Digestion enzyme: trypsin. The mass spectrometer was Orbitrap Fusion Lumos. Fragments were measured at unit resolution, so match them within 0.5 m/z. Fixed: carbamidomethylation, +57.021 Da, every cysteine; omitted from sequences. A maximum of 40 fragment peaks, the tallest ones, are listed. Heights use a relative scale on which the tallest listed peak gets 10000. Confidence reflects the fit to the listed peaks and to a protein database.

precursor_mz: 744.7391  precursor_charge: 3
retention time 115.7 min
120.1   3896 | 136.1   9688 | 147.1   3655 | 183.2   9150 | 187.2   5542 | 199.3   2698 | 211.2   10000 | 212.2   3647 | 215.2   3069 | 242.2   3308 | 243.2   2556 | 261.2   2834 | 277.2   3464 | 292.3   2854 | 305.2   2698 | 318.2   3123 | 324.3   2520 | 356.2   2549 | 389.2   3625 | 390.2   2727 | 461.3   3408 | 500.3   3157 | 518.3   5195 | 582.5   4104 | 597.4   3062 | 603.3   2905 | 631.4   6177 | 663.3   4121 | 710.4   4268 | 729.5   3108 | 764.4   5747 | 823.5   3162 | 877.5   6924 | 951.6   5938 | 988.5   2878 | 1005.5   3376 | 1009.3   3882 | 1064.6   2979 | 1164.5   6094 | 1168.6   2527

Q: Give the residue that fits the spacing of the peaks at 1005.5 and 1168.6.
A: The gap amounts to 163.1; the matching residue is tyrosine (Y) at residue mass 163.1.

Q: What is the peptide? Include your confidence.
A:
1) VGALQQLLQIYQLTSDWQK, near certain, 99%

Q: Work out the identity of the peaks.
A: 136.1 -> immonium Y | 147.1 -> y1 | 461.3 -> y3 | 597.4 -> b6 | 663.3 -> y5 | 710.4 -> b7 | 764.4 -> y6 | 823.5 -> b8 | 877.5 -> y7 | 951.6 -> b9 | 988.5 -> y8-NH3 | 1005.5 -> y8 | 1064.6 -> b10 | 1168.6 -> y9

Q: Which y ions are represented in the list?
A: y1, y3, y5, y6, y7, y8 and y9.

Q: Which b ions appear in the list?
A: b6, b7, b8, b9 and b10.